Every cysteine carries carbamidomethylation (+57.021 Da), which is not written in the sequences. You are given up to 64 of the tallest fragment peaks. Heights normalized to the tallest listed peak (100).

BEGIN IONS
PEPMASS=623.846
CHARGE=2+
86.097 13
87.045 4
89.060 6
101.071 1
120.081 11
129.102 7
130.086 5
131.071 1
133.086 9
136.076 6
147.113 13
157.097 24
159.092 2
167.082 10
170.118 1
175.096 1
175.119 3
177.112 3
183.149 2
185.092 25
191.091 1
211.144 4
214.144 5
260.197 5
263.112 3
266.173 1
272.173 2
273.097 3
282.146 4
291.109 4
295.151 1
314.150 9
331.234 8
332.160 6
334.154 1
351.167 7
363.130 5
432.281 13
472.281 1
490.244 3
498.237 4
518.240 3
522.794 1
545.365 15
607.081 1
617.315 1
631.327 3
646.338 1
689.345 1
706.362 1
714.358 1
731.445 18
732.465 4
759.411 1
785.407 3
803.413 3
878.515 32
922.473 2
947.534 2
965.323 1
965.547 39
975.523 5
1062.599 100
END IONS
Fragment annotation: 147.113 [y1], 260.197 [y2], 331.234 [y3], 432.281 [y4], 545.365 [y5], 731.445 [y6], 878.515 [y7], 965.547 [y8], 1062.599 [y9], 185.092 [b2], 282.146 [b3], 129.102 [y1-H2O], 130.086 [y1-NH3], 947.534 [y8-H2O], 522.794 [y9-H2O++], 167.082 [b2-H2O], 351.167 [b4-H2O], 498.237 [b5-H2O], 157.097 [a2], 314.150 [internal PSF-H2O], 332.160 [internal PSF], 334.154 [internal FW], 518.240 [internal PSFW], 631.327 [internal PSFWL], 86.097 [L/I immonium], 120.081 [F immonium], 159.092 [W immonium]
First choice: [Formyl]-GVPSFWLTALK [80%]
Measured neutral mass: 1245.677 Da

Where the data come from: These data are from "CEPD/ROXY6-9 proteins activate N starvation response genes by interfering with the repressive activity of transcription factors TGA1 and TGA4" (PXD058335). The origin of the sample is Arabidopsis thaliana. Proximity labeling (TurboID) was used to identify proteins near the glutaredoxin-like protein ROXY9/CEPD in Arabidopsis roots, to understand how CEPDs activate nitrogen starvation response genes through TGA1/TGA4 transcription factors. Roots from UBQ10:HA2-TurboID-ROXY9 lines (cepd quadruple mutant background) and a UBQ10:HA2-TurboID control line, grown under full-nutrition or full-to-low nitrogen transfer regimes, were biotin-labeled in 4 independent experiments. Sample details: strain: Col-0; material: root; treatment: biotin 150 µM, 1 h; extract: streptavidin pull-down of biotinylated proteins. Enzymatic digestion was performed using trypsin. The instrument used was Q Exactive HF. Fragment m/z values are singly charged equivalents where a charge could be assigned, and as recorded otherwise.